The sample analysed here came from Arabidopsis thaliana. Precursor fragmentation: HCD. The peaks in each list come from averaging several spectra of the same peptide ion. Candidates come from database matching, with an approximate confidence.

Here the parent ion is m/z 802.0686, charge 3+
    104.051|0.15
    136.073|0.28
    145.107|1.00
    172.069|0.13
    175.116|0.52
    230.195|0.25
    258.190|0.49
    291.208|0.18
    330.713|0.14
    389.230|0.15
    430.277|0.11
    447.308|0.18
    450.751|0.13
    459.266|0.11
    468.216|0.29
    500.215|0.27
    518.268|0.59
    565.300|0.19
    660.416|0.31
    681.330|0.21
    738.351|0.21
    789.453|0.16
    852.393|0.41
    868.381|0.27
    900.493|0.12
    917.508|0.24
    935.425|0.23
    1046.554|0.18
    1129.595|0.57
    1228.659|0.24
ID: (itraq4)-LMEYGNM(ox)LVM(ox)EQENVK(itraq4)R
Estimated probability: 99%
Other contenders: nothing close
PTMs: an iTRAQ 4-plex tag on the N-terminus, oxidation on M7, oxidation on M10 and an iTRAQ 4-plex tag on K16
Share of listed intensity explained: 86%
Bond coverage: 12 of 16
From protein: Ribulose bisphosphate carboxylase/oxygenase activase, chloroplastic (RCA, P10896)
Protein positions: 393-409
Protein's organism: Arabidopsis thaliana
Residues whose order the peaks leave open: M7-M10, N14-V15
Fragment assignments:
- 175.12: y1
- 447.31: y2
- 660.42: y4
- 330.71: y4^2
- 789.45: y5
- 917.51: y6
- 459.27: y6^2
- 1046.55: y7
- 258.19: b1
- 389.23: b2
- 518.27: b3
- 681.33: b4
- 738.35: b5
- 852.39: b6
- 430.28: y2-17
- 900.49: y6-17
- 450.75: y6-17^2
- 1129.60: y8-64
- 1228.66: y9-64
- 935.43: b7-64
- 230.20: a1
- 172.07: int(GN)
- 104.05: Imm-M
- 136.07: Imm-Y
- 145.11: intact tag